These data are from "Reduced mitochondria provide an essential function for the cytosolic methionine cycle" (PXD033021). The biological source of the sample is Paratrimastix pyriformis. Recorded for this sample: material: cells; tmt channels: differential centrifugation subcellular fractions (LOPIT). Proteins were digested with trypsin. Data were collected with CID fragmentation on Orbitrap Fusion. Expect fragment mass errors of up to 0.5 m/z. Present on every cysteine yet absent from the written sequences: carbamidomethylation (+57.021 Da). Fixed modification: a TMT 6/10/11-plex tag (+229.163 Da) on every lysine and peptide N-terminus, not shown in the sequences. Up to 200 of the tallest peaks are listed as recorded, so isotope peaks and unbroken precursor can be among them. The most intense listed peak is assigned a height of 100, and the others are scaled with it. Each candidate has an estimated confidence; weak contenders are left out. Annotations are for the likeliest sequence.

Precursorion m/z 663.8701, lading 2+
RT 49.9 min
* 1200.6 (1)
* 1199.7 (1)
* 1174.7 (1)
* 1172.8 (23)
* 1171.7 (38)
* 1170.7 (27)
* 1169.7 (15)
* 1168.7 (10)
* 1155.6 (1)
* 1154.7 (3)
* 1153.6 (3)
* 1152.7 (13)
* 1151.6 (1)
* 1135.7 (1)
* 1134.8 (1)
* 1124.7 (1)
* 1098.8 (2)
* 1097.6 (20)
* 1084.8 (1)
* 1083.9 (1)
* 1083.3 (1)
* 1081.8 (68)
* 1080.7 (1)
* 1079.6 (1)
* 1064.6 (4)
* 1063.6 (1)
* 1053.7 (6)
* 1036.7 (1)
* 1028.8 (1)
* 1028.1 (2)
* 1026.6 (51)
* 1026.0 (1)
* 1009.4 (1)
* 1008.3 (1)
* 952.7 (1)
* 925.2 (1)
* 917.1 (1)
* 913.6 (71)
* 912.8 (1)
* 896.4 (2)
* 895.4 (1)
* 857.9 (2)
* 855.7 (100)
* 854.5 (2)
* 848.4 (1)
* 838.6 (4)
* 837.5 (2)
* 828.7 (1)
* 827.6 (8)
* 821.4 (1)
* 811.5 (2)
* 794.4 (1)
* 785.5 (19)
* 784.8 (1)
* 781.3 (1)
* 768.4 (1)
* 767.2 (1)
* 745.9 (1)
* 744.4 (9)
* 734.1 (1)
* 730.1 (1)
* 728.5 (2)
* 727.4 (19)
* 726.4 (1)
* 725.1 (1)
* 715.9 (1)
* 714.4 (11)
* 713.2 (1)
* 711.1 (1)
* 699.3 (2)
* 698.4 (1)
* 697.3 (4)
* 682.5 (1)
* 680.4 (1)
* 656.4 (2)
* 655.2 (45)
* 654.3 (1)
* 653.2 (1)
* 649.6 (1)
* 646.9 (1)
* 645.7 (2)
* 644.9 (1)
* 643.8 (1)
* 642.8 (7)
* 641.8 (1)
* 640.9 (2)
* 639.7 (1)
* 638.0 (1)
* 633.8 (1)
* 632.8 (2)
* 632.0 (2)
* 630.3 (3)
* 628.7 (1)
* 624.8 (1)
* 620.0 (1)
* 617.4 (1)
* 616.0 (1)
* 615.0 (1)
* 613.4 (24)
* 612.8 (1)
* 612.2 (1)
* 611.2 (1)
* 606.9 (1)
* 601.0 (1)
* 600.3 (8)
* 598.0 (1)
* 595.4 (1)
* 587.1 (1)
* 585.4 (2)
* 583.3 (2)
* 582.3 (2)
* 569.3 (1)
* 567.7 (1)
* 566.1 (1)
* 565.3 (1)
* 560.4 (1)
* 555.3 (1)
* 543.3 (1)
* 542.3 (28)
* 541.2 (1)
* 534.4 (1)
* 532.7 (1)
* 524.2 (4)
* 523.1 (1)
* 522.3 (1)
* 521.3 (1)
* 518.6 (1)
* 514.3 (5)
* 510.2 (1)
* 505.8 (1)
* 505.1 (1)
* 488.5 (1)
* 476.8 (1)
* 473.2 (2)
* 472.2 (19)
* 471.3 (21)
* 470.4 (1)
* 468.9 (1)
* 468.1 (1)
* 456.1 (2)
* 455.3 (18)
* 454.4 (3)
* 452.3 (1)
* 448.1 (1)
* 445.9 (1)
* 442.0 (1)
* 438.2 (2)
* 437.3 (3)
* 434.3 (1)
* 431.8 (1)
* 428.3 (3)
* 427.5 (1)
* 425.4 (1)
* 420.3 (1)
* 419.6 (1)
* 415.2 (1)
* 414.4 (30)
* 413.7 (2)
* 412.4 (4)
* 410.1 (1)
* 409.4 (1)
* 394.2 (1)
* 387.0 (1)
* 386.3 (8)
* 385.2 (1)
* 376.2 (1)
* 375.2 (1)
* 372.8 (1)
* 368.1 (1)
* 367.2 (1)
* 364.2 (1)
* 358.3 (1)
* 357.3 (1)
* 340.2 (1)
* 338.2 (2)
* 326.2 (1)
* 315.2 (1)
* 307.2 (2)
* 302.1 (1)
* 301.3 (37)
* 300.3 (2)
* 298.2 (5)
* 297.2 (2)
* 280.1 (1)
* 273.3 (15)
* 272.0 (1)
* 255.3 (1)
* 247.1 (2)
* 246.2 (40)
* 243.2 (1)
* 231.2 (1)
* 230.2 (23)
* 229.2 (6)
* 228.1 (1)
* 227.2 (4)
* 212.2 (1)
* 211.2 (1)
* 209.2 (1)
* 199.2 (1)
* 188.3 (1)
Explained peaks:
* 246.2 = y2
* 600.3 = y5
* 714.4 = y6
* 785.5 = y7
* 913.6 = y9
* 1026.6 = y10
* 301.3 = b1
* 414.4 = b2
* 471.3 = b3
* 542.3 = b4
* 613.4 = b5
* 727.4 = b6
* 855.7 = b7
* 1081.8 = b9
* 1152.7 = b10
* 229.2 = y2-NH3
* 455.3 = y4-NH3
* 582.3 = y5-H2O
* 583.3 = y5-NH3
* 697.3 = y6-NH3
* 896.4 = y9-NH3
* 1064.6 = b9-NH3
* 273.3 = a1
* 386.3 = a2
* 585.4 = a5
* 827.6 = a7
* 1053.7 = a9
* 655.2 = precursor-H2O++
* 415.2 = b2 M+1
* 456.1 = y4-NH3 M+1
* 543.3 = b4 M+1
* 698.4 = y6-NH3 M+1
* 728.5 = b6 M+1
* 1153.6 = b10 M+1
Best match: ALGAANQPEAR - near certain
Formula: C53[13C]4H96N17[15N]O18 | Calculated monoisotopic mass: 1325.7255 Da | Cleavages seen: 9 of 10 | Protein match: Mannose-1-phosphate guanylyltransferase (PAPYR_3504, A0ABQ8URW0) | Location: 272-282 | Species: Paratrimastix pyriformis | Precursor neutral mass: 1325.726 Da | Order not fixed by the main ion series: P8-E9